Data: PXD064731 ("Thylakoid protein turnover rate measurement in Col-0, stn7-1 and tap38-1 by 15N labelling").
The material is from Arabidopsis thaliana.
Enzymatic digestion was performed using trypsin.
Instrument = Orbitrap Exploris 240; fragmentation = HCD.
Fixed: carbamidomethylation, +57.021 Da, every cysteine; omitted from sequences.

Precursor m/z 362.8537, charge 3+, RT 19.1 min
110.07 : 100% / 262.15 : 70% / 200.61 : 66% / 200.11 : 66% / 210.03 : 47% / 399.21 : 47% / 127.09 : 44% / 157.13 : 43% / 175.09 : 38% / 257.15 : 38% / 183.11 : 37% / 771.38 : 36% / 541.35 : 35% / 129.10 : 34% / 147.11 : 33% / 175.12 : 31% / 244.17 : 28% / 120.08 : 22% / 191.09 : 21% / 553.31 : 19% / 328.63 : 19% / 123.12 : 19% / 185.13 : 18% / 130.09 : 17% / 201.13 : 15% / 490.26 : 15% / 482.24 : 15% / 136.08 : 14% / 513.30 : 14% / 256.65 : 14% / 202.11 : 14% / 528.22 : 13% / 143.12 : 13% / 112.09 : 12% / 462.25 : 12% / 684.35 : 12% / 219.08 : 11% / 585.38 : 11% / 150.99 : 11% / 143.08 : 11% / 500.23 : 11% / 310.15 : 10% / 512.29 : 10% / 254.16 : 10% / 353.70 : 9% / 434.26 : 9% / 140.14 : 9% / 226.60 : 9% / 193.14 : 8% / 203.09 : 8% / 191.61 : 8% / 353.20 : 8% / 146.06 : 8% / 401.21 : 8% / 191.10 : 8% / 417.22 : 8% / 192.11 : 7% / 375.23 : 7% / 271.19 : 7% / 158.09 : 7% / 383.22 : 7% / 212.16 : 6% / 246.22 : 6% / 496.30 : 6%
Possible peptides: {"LAMSMTAHPK": 0.99}
Elemental formula: C46H79N13O13S2
Calculated monoisotopic mass: 1085.5362 Da
Precursor error: +2.8 ppm
Intensity explained: 26%
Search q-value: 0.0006
Measured neutral mass: 1085.539 Da
Residues the ladder does not order: L1-A2, T6-H8
What each peak is:
110.07 Imm-H
157.13 a2
771.38 y7
129.10 y1-H2O
147.11 y1
244.17 y2
553.31 y5
185.13 b2
130.09 y1-NH3
684.35 y6
310.15 TAH internal